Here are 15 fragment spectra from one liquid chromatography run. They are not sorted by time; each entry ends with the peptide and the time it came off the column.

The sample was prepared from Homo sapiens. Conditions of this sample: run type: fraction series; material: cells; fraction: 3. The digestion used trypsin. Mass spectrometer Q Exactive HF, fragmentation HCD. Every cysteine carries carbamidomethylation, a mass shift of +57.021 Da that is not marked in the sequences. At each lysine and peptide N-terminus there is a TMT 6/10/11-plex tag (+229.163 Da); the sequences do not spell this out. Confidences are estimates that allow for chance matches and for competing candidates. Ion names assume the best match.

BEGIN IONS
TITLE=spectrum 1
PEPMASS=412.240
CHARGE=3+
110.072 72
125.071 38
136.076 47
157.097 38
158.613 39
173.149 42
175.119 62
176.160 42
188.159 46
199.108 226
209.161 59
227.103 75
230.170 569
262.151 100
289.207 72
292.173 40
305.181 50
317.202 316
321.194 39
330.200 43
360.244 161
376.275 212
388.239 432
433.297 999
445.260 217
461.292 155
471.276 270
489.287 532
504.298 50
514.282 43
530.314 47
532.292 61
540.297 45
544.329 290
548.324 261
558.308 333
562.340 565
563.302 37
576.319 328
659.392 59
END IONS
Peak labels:
199.11,internal PE-CO
227.10,internal PE
230.17,cleaved tag
289.21,a1
317.20,b1
321.19,y4-H2O++
330.20,y4++
360.24,a2
376.28,y1
388.24,b2
433.30,y2
461.29,a3
471.28,b3-H2O
489.29,b3
544.33,y3-H2O
548.32,a4
558.31,b4-H2O
562.34,y3
576.32,b4
659.39,y4
Ranked matches: {"SATSPEGK": "confident, 99%"}
Elution time: 14.4 minutes

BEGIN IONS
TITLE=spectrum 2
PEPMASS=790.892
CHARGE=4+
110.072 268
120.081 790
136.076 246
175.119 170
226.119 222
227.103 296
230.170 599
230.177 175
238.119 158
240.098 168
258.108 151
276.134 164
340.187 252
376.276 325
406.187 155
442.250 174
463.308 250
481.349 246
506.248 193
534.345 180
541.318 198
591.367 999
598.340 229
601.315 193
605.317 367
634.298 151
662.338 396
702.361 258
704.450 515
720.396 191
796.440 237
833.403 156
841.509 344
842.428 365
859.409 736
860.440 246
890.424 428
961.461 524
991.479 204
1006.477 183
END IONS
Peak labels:
110.07,imm(H)
227.10,internal PE
230.17,cleaved tag
240.10,internal EQ-H2O
258.11,internal EQ
340.19,internal PEL
376.28,y1
442.25,b2-CH4SO
463.31,y2
506.25,b2
534.35,y3
541.32,b3-CH4SO
591.37,y4
598.34,y9-H2O++
605.32,b3
662.34,b4
704.45,y5
720.40,y11++
796.44,b6-CH4SO
841.51,y6
842.43,b6-H2O
860.44,b6
991.48,b7
Ranked matches: {"M[Oxidation]EVGPTMVGDEQSDPELMQHLGASK": "confident, 99%"}
Elution time: 86.7 minutes

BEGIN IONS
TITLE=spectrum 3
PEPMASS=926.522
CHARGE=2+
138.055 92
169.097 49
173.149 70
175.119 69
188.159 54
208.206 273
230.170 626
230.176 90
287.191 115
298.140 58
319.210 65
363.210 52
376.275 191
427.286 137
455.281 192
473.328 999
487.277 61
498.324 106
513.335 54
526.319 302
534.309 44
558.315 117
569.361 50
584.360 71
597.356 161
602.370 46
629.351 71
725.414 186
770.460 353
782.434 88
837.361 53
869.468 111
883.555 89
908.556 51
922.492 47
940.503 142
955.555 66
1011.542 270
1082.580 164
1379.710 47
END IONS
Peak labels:
169.10,internal PA
230.17,cleaved tag
287.19,b1
298.14,internal PAE
376.28,y1
427.29,a3
455.28,b3
473.33,y2
498.32,a4
526.32,b4
569.36,a5
584.36,y3-H2O
597.36,b5
602.37,y3
725.41,b6
770.46,y5
782.43,b7
869.47,b8
922.49,b9-H2O
940.50,b9
1011.54,b10
1082.58,b11
1379.71,b14
Ranked matches: {"GPAAAQGSAAAPAEPK": "confident, 99%"}
Elution time: 30.7 minutes

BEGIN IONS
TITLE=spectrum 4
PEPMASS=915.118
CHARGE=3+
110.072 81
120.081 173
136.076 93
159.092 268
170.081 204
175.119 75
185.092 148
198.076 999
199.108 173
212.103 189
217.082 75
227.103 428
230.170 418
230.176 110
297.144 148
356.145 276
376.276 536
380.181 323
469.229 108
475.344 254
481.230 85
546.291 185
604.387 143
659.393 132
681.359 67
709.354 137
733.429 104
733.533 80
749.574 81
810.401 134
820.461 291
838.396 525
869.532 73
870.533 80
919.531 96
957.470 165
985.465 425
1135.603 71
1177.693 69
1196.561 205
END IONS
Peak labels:
120.08,imm(F)
136.08,imm(Y)
159.09,imm(W)
199.11,internal PE-CO
212.10,internal PN
217.08,internal SE
227.10,internal PE
230.17,cleaved tag
376.28,y1
475.34,y2
546.29,b3
604.39,y3
681.36,a4
709.35,b4
733.43,y4
810.40,a5
820.46,y5
838.40,b5
919.53,y6
957.47,a6
985.47,b6
1135.60,y8
1196.56,b8
Ranked matches: {"MGQYEFPNPEWSEVSEEVK": "confident, 99%"}
Elution time: 118.2 minutes

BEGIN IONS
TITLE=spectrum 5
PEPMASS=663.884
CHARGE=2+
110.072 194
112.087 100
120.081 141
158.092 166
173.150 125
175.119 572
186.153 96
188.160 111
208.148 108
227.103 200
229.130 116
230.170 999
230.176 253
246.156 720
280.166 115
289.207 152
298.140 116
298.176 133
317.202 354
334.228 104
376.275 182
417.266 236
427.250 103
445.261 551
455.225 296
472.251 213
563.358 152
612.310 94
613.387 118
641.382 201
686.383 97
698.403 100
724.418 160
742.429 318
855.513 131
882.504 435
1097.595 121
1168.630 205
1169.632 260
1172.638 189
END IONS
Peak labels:
112.09,imm(R-NH3)
158.09,y1-NH3
175.12,y1
227.10,internal PE
229.13,y2-NH3
230.17,cleaved tag
246.16,y2
280.17,internal PVT-H2O
289.21,a1
298.14,internal PEA
298.18,internal PVT
317.20,b1
417.27,a2
427.25,b2-H2O
445.26,b2
455.23,y4-NH3
472.25,y4
613.39,a4
641.38,b4
686.38,y6
724.42,b5-H2O
742.43,b5
855.51,b6
882.50,y8
Ranked matches: {"SQPVTLPEAR": "confident, 99%"}
Elution time: 40.9 minutes

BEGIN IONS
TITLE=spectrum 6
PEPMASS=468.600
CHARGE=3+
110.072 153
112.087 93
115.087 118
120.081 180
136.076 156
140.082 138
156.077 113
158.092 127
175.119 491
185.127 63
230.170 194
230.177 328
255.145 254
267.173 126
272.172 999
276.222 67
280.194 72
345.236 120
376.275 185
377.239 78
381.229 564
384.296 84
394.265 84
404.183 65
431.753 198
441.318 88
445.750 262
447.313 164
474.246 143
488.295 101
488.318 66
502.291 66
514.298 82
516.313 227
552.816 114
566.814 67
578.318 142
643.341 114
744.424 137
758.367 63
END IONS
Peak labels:
112.09,imm(R-NH3)
120.08,imm(F)
158.09,y1-NH3
175.12,y1
230.17,cleaved tag
255.15,y2-NH3
267.17,b2++
272.17,y2
377.24,b1
381.23,b4++
445.75,b5++
502.29,b6++
514.30,y4
516.31,b2-NH3
566.81,b7++
643.34,y5
744.42,b4-NH3
758.37,y6
Ranked matches: {"FRIDELEPR": "confident, 99%"}
Elution time: 70.9 minutes

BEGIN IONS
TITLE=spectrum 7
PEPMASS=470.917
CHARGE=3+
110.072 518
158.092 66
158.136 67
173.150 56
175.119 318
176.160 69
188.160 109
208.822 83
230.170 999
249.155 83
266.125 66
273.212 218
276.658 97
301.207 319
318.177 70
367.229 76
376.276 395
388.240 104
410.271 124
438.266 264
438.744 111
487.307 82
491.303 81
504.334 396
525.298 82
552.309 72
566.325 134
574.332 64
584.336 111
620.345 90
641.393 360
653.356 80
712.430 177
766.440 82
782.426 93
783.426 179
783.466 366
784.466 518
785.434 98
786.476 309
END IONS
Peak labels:
110.07,imm(H)
230.17,cleaved tag
273.21,a1
301.21,b1
376.28,y1
388.24,b2
491.30,y2
525.30,b3
620.35,y3
Ranked matches: {"ASHEHEDK": "confident, 99%"}
Elution time: 7.8 minutes

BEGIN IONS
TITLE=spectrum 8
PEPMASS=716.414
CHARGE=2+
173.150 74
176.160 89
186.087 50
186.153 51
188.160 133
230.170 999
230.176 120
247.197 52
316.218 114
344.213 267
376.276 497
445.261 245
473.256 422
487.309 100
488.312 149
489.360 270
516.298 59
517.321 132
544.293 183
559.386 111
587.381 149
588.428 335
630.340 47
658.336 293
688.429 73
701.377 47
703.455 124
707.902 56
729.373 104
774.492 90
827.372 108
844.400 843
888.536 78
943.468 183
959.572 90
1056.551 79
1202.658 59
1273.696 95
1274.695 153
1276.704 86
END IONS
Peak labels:
186.09,internal AN
230.17,cleaved tag
316.22,a1
344.21,b1
376.28,y1
445.26,a2
473.26,b2
489.36,y2
516.30,a3
544.29,b3
588.43,y3
630.34,a4
658.34,b4
701.38,a5
703.46,y4
707.90,precursor-NH3++
729.37,b5
774.49,y5
827.37,b6-NH3
844.40,b6
888.54,y6
943.47,b7
959.57,y7
1056.55,b8
Ranked matches: {"NEANADVLK": "confident, 99%"}
Elution time: 39.8 minutes

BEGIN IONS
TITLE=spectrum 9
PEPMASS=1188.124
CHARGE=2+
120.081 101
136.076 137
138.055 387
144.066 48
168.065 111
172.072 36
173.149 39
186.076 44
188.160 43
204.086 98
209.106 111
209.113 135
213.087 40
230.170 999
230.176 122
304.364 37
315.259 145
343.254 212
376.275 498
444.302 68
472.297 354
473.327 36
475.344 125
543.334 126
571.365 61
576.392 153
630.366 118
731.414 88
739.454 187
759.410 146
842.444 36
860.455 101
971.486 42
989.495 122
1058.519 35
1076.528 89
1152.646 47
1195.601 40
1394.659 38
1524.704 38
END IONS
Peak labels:
120.08,imm(F)
136.08,imm(Y)
172.07,internal GN
230.17,cleaved tag
315.26,a1
343.25,b1
376.28,y1
444.30,a2
472.30,b2
475.34,y2
543.33,b3
576.39,y3
630.37,b4
731.41,a5
739.45,y4
759.41,b5
842.44,b6-H2O
860.46,b6
971.49,b7-H2O
989.50,b7
1058.52,b8-H2O
1076.53,b8
1152.65,y8
1394.66,b11
Ranked matches: {"LEASETESFGNEIYTVK": "confident, 99%"}
Elution time: 99.9 minutes

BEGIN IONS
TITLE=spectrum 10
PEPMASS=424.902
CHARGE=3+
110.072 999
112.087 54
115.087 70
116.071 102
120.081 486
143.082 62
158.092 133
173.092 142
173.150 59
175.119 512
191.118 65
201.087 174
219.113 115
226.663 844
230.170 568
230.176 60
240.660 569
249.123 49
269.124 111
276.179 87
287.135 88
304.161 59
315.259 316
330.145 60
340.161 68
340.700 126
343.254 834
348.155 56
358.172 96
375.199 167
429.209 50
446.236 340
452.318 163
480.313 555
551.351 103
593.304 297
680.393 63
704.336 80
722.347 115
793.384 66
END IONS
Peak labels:
110.07,imm(H)
112.09,imm(R-NH3)
115.09,internal AA-CO
120.08,imm(F)
143.08,internal AA
158.09,y1-NH3
173.09,internal AE-CO
175.12,y1
191.12,internal FA-CO
201.09,internal AE
219.11,internal FA
230.17,cleaved tag
240.66,b2++
276.18,b3++
287.14,y2-NH3
304.16,y2
315.26,a1
330.15,internal AEF-H2O
340.70,b4++
343.25,b1
348.16,internal AEF
358.17,y3-NH3
375.20,y3
429.21,y4-NH3
446.24,y4
452.32,a2
480.31,b2
551.35,b3
593.30,y5
680.39,b4
704.34,y6-H2O
722.35,y6
793.38,y7
Ranked matches: {"LHAEFAAER": "confident, 99%"}
Elution time: 29.4 minutes

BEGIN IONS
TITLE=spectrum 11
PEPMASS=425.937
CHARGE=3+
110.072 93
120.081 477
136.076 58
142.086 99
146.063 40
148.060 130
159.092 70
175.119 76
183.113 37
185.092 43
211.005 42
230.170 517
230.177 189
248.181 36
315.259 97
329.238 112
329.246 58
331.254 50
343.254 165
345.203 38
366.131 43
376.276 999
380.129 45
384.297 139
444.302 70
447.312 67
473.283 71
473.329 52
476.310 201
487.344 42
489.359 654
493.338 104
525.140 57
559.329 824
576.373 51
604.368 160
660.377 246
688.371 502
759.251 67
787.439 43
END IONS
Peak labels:
230.17,cleaved tag
315.26,a1
343.25,b1
376.28,y1
444.30,b2
489.36,y2
559.33,b3
660.38,a4
688.37,b4
787.44,b5
Ranked matches: {"ITDEVLK": "confident, 98%"}
Elution time: 68.2 minutes

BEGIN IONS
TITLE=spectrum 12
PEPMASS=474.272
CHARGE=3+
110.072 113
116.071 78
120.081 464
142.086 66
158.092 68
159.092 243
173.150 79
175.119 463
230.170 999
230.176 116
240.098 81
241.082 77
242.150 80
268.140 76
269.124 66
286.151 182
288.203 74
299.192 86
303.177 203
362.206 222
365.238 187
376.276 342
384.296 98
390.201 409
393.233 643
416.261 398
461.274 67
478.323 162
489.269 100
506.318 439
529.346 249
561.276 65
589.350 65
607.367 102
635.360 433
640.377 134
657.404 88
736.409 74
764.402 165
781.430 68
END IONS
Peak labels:
158.09,y1-NH3
175.12,y1
230.17,cleaved tag
242.15,internal QL
286.15,y2-NH3
303.18,y2
365.24,a1
393.23,b1
416.26,y3
478.32,a2
506.32,b2
529.35,y4
607.37,a3
635.36,b3
640.38,y5-NH3
657.40,y5
736.41,a4
764.40,b4
Ranked matches: {"YIEEQLLQR": "confident, 99%"}
Elution time: 73.5 minutes

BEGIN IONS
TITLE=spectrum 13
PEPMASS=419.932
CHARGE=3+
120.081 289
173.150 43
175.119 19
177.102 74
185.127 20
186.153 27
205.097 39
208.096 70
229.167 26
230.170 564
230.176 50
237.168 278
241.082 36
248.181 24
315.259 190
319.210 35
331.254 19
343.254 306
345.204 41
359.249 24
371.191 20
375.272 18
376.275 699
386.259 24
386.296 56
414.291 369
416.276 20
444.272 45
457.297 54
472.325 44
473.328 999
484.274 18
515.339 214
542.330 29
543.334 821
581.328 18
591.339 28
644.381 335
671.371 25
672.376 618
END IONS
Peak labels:
230.17,cleaved tag
237.17,y2++
315.26,a1
343.25,b1
359.25,y1-NH3
376.28,y1
386.30,a2
414.29,b2
473.33,y2
515.34,a3
543.33,b3
644.38,a4
672.38,b4
Ranked matches: {"IAEELPK": "confident, 99%"}
Elution time: 62.8 minutes

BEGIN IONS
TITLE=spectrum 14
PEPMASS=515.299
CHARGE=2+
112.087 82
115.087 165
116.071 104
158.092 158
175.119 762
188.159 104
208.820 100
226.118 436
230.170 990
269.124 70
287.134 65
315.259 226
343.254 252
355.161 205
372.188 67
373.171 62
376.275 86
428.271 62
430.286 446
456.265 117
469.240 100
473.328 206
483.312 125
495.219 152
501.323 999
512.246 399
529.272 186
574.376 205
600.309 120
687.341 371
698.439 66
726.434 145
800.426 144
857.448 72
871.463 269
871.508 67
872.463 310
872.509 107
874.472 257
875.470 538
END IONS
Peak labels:
112.09,imm(R-NH3)
158.09,y1-NH3
175.12,y1
226.12,internal PQ
230.17,cleaved tag
287.13,y2-NH3
315.26,a1
343.25,b1
355.16,internal PQE
430.29,b2
473.33,a3
483.31,b3-H2O
501.32,b3
512.25,y4-NH3
529.27,y4
600.31,y5
687.34,y6
698.44,a5
726.43,b5
Ranked matches: {"ISAPQER": "confident, 99%"}
Elution time: 18.5 minutes

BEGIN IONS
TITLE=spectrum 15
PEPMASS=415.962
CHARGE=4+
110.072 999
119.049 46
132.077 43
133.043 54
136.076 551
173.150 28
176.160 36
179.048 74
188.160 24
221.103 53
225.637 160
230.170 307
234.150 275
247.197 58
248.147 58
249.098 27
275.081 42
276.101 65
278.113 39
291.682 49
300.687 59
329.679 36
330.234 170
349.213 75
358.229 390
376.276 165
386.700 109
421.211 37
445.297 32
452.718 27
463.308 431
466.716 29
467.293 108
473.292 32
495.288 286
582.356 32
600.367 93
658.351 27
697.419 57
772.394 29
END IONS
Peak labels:
110.07,imm(H)
133.04,imm(C(cam))
136.08,imm(Y)
230.17,cleaved tag
248.15,b2++
275.08,internal NC
278.11,internal YN
291.68,y3-H2O++
300.69,y3++
329.68,b3++
330.23,a1
358.23,b1
376.28,y1
386.70,b4++
445.30,y2-H2O
463.31,y2
466.72,b5++
467.29,a2
495.29,b2
582.36,y3-H2O
600.37,y3
658.35,b3
772.39,b4
Ranked matches: {"QHYNCEHSK": "confident, 99%"}
Elution time: 9.0 minutes